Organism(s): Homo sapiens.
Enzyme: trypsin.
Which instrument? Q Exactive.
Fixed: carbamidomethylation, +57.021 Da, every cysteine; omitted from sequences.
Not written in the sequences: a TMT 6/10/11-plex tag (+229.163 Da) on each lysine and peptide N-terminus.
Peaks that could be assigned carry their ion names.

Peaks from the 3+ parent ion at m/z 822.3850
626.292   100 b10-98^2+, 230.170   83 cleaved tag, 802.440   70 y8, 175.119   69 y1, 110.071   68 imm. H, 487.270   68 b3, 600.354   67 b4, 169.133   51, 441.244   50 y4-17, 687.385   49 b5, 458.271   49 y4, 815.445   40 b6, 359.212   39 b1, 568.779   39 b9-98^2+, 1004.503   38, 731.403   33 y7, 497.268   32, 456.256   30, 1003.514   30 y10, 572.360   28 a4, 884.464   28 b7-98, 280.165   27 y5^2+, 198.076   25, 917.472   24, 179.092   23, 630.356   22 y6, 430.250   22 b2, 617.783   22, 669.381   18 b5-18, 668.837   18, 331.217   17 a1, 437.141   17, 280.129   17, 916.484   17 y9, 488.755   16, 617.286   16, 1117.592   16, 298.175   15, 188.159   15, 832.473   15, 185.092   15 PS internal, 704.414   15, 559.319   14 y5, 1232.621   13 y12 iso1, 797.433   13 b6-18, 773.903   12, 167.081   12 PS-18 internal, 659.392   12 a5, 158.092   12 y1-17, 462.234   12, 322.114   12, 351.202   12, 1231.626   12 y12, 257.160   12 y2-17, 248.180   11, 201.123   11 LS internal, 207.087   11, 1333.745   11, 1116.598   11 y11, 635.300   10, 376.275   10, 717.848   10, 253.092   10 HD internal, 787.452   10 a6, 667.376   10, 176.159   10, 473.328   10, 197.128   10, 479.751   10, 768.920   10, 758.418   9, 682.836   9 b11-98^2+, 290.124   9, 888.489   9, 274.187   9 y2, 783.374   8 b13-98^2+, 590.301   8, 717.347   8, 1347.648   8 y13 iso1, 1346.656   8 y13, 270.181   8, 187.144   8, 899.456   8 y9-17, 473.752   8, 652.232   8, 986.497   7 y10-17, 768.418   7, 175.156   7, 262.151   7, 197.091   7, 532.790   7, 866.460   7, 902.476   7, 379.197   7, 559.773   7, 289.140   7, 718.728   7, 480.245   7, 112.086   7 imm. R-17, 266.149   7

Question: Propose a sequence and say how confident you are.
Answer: EAGLSQS(+79.97)HDDLSNATATPSVR
Confidence in the match: 0.99
Competing matches: none in contention